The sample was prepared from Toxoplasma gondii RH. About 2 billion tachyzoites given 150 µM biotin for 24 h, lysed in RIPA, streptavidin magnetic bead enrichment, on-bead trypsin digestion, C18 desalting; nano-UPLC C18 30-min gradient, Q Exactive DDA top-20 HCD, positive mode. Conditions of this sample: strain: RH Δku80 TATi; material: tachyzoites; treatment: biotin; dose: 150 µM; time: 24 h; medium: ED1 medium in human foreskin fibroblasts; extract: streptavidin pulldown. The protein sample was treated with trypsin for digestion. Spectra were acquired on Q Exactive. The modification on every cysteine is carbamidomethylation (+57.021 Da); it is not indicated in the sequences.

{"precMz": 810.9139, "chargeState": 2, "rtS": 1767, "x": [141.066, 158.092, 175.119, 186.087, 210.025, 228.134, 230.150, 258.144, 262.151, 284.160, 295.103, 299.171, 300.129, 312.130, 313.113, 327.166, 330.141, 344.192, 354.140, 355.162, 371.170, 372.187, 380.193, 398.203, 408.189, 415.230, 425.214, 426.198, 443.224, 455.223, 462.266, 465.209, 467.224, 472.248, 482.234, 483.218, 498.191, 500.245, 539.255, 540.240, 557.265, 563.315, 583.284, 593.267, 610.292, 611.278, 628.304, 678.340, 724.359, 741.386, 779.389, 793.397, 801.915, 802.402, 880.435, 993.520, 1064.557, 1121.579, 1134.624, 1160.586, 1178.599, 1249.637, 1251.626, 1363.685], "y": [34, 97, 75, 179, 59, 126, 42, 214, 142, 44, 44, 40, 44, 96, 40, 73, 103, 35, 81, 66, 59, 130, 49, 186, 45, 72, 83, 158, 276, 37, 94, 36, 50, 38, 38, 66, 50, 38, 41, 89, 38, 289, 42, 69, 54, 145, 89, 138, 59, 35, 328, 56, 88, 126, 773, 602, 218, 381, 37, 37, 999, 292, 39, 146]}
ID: SGLNAGGALTTDTSISR
Estimated confidence: low, 50%
Close rivals: SGINAGGALTTDTSISR (low, 50%)
These differ only by I and L, which have the same mass.
Observed mass: 1619.813 Da
Fragment annotation for the first candidate: y1-NH3 at 158.09 | y1 at 175.12 | internal NA at 186.09 | internal LN at 228.13 | a3 at 230.15 | b3 at 258.14 | y2 at 262.15 | internal LNA at 299.17 | internal NAGG at 300.13 | a4 at 344.19 | b4-NH3 at 355.16 | b4 at 372.19 | a5 at 415.23 | b5-H2O at 425.21 | b5-NH3 at 426.20 | b5 at 443.22 | y4 at 462.27 | a6 at 472.25 | b6-H2O at 482.23 | b6-NH3 at 483.22 | b6 at 500.25 | b7-H2O at 539.26 | b7-NH3 at 540.24 | b7 at 557.27 | y5 at 563.32 | b8-H2O at 610.29 | b8-NH3 at 611.28 | b8 at 628.30 | y6 at 678.34 | b9-NH3 at 724.36 | b9 at 741.39 | y7 at 779.39 | p-NH3++ at 802.40 | y8 at 880.44 | y9 at 993.52 | y10 at 1064.56 | y11 at 1121.58 | y12-H2O at 1160.59 | y12 at 1178.60 | y13 at 1249.64 | y14 at 1363.69